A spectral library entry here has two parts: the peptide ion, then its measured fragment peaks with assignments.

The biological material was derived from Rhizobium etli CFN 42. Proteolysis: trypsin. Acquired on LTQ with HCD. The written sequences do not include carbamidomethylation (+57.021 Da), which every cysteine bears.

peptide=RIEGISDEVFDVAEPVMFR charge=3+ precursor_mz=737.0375
120.081/45.7% [imm. F]
129.111/85.0%
136.076/16.7%
155.082/10.0%
175.119/30.7% [y1]
178.266/44.1%
185.165/13.3%
213.160/11.3%
254.151/11.2%
263.103/16.4% [internal FD]
289.159/15.6%
368.219/17.2%
500.260/10.0% [b9^2]
529.312/12.0%
531.284/9.9%
569.342/18.4% [b5]
577.259/14.0%
649.350/98.1% [y5]
689.338/27.1%
771.402/22.4% [b7]
778.394/44.4% [y6]
849.431/88.6% [y7]
900.444/100.0% [b8]
940.401/17.7%
948.501/23.1% [y8]
971.521/11.6% [a9]
982.570/9.9%
999.513/72.6% [b9]
1002.522/10.3%
1011.439/26.5%
1021.503/16.4%
1063.526/36.3% [y9]
1111.613/16.3%
1124.524/31.3%
1146.584/10.4% [b10]
1184.561/14.1%
1210.597/25.2% [y10]
1261.610/70.7% [b11]
1280.612/16.1%
1377.666/19.9%
Confidence: 99%

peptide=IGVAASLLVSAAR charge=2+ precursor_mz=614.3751
120.081/12.9%
129.111/100.0%
136.076/10.7%
171.113/12.4% [b2]
175.119/29.1% [y1]
228.135/16.1% [internal GVA]
242.151/11.6% [internal VAA]
270.182/10.7% [b3]
285.165/8.7%
289.159/14.2%
299.172/9.8% [internal GVAA]
303.175/11.4%
341.219/12.9% [b4]
356.194/39.6%
402.244/8.0%
404.226/8.4% [y4]
469.279/18.0%
503.295/12.8% [y5]
559.323/7.7%
589.388/7.9%
616.380/18.6% [y6]
658.390/21.4%
671.422/11.7%
717.446/10.4%
729.464/13.6% [y7]
742.459/11.4%
771.474/8.0%
797.394/7.8%
816.495/32.9% [y8]
828.497/25.5%
830.531/11.8%
854.387/9.4%
887.533/30.2% [y9]
926.438/13.1%
927.526/10.5%
941.579/20.5%
944.545/8.2%
958.570/32.0% [y10]
1114.664/9.4% [y12]
1115.662/9.6% [y12 iso1]
Confidence: 99%

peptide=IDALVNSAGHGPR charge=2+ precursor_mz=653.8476
129.111/25.1%
175.119/8.0% [y1]
178.263/8.3%
185.129/5.0% [internal AL]
201.124/4.9% [a2]
229.119/27.0% [b2]
272.173/61.1% [y2]
288.175/14.5%
300.156/75.1% [b3]
329.194/11.9% [y3]
358.253/5.6%
385.245/12.9% [a4]
398.197/5.1% [y8^2]
399.227/12.9% [internal DALV]
413.241/15.5% [b4]
416.234/9.3%
447.732/9.1% [y9^2]
504.274/7.8% [y10^2]
523.275/12.8% [y5]
539.793/13.0% [y11^2]
545.269/6.5%
589.395/26.5%
594.312/13.7% [y6]
597.305/7.3% [y12^2]
645.336/6.1% [precursor-NH3^2]
645.833/8.9% [precursor-NH3^2 iso1]
681.344/25.3% [y7]
778.362/7.9% [y8-NH3]
795.388/100.0% [y8]
837.376/7.0%
877.429/7.4% [y9-NH3]
889.466/11.7%
890.468/27.7%
892.442/7.3%
894.456/73.1% [y9]
1007.541/15.4% [y10]
1018.525/7.5%
1078.579/10.8% [y11]
1081.539/7.4%
1193.605/7.6% [y12]
Confidence: 99%